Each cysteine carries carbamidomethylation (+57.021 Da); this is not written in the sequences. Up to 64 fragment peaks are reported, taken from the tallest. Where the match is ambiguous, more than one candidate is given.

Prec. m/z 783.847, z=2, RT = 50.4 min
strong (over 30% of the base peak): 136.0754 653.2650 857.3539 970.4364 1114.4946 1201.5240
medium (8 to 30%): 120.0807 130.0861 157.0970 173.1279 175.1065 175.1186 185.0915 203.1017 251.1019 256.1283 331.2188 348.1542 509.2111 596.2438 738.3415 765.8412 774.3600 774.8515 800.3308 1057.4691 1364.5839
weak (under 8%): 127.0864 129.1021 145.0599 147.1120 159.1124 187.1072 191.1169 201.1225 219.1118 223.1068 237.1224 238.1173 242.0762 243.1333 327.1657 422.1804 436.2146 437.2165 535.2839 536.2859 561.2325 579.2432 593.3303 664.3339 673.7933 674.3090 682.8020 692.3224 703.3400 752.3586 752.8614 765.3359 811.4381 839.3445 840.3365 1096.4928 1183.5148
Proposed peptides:
* TTYSGSLGFGSSSCR, 99%
Explained intensity: 70% | Cleavages seen: 12 of 14 | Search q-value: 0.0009 | Observed mass: 1565.679 Da | Order not fixed by the main ion series: S13-C14
Annotation: {"F immonium": 120.0807, "Y immonium": 136.0754, "int SG": 145.0599, "int SL-CO": 173.1279, "a2": 175.1065, "y1": 175.1186, "b2-H2O": 185.0915, "int SL": 201.1225, "b2": 203.1017, "int YS-CO": 223.1068, "int YS": 251.1019, "b3-H2O": 348.1542, "y3": 422.1804, "y4": 509.2111, "b6-H2O": 579.2432, "y5": 596.2438, "y6": 653.2650, "y13-H2O++": 673.7933, "y13++": 682.8020, "b7-H2O": 692.3224, "y7": 800.3308, "y8-H2O": 839.3445, "y8": 857.3539, "y9": 970.4364, "y10": 1057.4691, "y11": 1114.4946, "y12-H2O": 1183.5148, "y12": 1201.5240, "y13": 1364.5839}

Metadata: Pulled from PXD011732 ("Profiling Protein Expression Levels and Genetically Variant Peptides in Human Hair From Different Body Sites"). Material from Homo sapiens was analysed. Hair shafts were rinsed and heated overnight in sodium dodecanoate buffer with dithioerythritol, alkylated with iodoacetamide, and detergent was removed by ethyl acetate extraction; trypsin digestion; nanoLC-MS/MS on a Q Exactive Orbitrap. Enzymatic digestion was performed using trypsin. The peptide ions were fragmented by HCD; the mass spectrometer was Q Exactive.